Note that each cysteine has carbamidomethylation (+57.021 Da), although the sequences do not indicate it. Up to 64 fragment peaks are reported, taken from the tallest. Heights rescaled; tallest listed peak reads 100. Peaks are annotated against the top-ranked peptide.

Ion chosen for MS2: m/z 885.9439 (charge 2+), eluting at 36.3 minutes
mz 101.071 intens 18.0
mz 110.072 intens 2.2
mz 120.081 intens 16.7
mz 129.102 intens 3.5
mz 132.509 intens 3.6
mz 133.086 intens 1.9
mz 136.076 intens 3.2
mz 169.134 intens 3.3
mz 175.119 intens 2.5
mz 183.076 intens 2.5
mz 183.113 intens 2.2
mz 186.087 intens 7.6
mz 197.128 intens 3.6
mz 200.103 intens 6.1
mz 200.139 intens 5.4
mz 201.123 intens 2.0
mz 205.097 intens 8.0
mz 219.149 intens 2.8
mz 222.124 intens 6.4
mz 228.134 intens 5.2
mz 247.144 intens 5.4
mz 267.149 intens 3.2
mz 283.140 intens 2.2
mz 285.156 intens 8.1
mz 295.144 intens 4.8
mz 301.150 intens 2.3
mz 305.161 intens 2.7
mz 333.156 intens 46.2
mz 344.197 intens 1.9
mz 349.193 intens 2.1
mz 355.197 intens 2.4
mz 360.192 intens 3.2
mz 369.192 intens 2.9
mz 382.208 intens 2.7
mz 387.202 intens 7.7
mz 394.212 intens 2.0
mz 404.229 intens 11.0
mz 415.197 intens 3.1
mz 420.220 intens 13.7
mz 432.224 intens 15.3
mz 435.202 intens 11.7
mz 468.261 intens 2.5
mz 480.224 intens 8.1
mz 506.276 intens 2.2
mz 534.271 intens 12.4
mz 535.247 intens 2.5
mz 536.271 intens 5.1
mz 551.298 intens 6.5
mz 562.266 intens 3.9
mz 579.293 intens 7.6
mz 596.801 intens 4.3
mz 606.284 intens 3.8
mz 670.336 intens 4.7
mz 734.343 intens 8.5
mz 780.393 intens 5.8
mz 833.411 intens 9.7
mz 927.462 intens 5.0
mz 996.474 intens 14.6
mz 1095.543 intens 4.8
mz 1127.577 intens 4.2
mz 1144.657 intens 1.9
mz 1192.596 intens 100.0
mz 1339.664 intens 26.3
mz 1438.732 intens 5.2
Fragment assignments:
* 175.119 = y1
* 420.220 = y4
* 535.247 = y5
* 606.284 = y6
* 734.343 = y7
* 833.411 = y8
* 996.474 = y9
* 1095.543 = y10
* 1192.596 = y11
* 596.801 = y11++
* 1339.664 = y12
* 670.336 = y12++
* 1438.732 = y13
* 205.097 = b2
* 333.156 = b3
* 432.224 = b4
* 579.293 = b5
* 415.197 = b4-NH3
* 562.266 = b5-NH3
* 305.161 = a3
* 404.229 = a4
* 551.298 = a5
* 169.134 = internal PV-CO
* 186.087 = internal GQ
* 197.128 = internal PV
* 200.103 = internal QA
* 200.139 = internal QV-CO
* 219.149 = internal VF-CO
* 228.134 = internal QV
* 247.144 = internal VF
* 285.156 = internal GQV
* 344.197 = internal VFP
* 360.192 = internal PVY
* 101.071 = imm. Q
* 120.081 = imm. F
* 136.076 = imm. Y
Proposed peptide: FGQVFPVYVQADASSR (0.99)
Elemental formula: C81H119N21O24
Error: -0.2 ppm
Explained intensity: 77%
Bond coverage: 12 of 15
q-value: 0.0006
Residues the ladder does not order: F1-G2, A13-S15

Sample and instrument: Source organism: Legionella pneumophila. Digestion protease: trypsin. Run on Q Exactive, fragmented with HCD.